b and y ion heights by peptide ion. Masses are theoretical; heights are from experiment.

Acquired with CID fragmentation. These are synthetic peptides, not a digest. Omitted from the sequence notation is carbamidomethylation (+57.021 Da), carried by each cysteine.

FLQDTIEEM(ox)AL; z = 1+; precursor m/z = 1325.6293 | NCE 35
389.218 = 8 [b3]
479.217 = 16 [y4]
504.245 = 35 [b4]
605.293 = 37 [b5]
608.260 = 33 [y5]
718.377 = 150 [b6]
721.344 = 76 [y6]
822.391 = 51 [y7]
847.420 = 183 [b7]
937.418 = 35 [y8]
976.462 = 261 [b8]
1065.477 = 142 [y9]
1123.498 = 496 [b9]
1178.561 = 23 [y10]
1194.535 = 999 [b10]

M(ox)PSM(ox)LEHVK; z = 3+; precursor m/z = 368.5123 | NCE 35
147.113 = 59 [y1]
192.124 = 28 [y3^2]
245.095 = 39 [b2]
246.181 = 36 [y2]
256.645 = 38 [y4^2]
313.187 = 82 [y5^2]
332.127 = 999 [b3]
383.240 = 65 [y3]
386.705 = 31 [y6^2]
429.678 = 81 [b7^2]
430.221 = 123 [y7^2]
478.747 = 611 [y8^2]
479.163 = 611 [b4]
479.212 = 611 [b8^2]
512.283 = 64 [y4]
592.247 = 23 [b5]
625.367 = 20 [y5]
721.290 = 5 [b6]
772.402 = 2 [y6]
858.348 = 4 [b7]
859.434 = 3 [y7]

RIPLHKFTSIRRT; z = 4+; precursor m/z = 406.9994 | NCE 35
120.066 = 19 [y1]
184.126 = 25 [b3^2]
206.468 = 1 [b5^3]
211.466 = 14 [y5^3]
245.149 = 1 [y6^3]
249.166 = 10 [b6^3]
270.192 = 138 [b2]
273.180 = 9 [y4^2]
276.167 = 19 [y2]
294.171 = 4 [y7^3]
309.198 = 145 [b5^2]
316.696 = 36 [y5^2]
336.870 = 71 [y8^3]
367.219 = 96 [y6^2]
367.245 = 96 [b3]
373.245 = 299 [b6^2]
382.556 = 677 [y9^3]
398.577 = 202 [b10^3]
420.251 = 2 [y10^3]
432.268 = 36 [y3]
440.754 = 927 [y7^2]
446.779 = 39 [b7^2]
450.610 = 17 [b11^3]
452.602 = 166 [y11^3]
480.329 = 681 [b4]
490.296 = 25 [y12^3]
497.303 = 59 [b8^2]
502.644 = 44 [b12^3]
504.801 = 999 [y8^2]
540.819 = 10 [b9^2]
545.352 = 8 [y4]
573.331 = 205 [y9^2]
597.361 = 6 [b10^2]
617.388 = 157 [b5]
629.873 = 27 [y10^2]
632.384 = 3 [y5]
675.412 = 2 [b11^2]
678.399 = 64 [y11^2]
733.432 = 6 [y6]
745.483 = 1 [b6]
753.462 = 1 [b12^2]
880.500 = 1 [y7]
1008.595 = 1 [y8]